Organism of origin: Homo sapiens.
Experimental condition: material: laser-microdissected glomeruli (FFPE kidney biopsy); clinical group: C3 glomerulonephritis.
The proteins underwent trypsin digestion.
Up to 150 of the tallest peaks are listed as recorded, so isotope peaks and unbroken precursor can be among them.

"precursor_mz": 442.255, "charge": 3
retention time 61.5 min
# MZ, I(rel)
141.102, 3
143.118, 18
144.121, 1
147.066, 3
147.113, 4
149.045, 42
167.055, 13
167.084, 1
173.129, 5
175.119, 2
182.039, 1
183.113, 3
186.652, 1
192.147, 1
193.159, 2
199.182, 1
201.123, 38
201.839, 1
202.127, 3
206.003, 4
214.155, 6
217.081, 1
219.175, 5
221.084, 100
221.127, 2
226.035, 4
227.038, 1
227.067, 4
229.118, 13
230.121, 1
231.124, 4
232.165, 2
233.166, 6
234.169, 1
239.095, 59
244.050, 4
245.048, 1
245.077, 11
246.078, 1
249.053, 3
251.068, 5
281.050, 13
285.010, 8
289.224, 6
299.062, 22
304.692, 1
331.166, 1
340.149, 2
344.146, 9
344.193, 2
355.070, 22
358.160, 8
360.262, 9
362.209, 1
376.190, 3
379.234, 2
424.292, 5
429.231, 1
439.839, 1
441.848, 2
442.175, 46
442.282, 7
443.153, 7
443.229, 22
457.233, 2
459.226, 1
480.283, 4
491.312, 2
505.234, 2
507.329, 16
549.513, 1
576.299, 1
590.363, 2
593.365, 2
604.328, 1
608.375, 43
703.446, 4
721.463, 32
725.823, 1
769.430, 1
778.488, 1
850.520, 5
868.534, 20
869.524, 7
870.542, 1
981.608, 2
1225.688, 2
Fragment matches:
147.113	y(1) +K
289.224	y(2) +K(me)
360.262	y(3) +A
507.329	y(4) +F
608.375	y(5) +T
304.692	y(5)(2+)
721.463	y(6) +L
868.534	y(7) +F
981.608	y(8) +L
491.312	y(8)(2+)
1225.688	y(10) +ED
229.118	b(2) +VE
344.146	b(3) +D
457.233	b(4) +L
590.363	y(5)-H2O
703.446	y(6)-H2O
850.520	y(7)-H2O
201.123	a(2)
340.149	EDL-H2O internal
358.160	EDL internal
362.209	FLT internal
376.190	DLF internal
202.127	a(2) M+1
230.121	b(2) M+1
First choice: VEDLFLTFAK(me)K (prob. 0.80); else VEDLFLTFAKK(me) (prob. 0.10)
Localization is not certain.
Species: Homo sapiens; Neutral mass: 1323.743 Da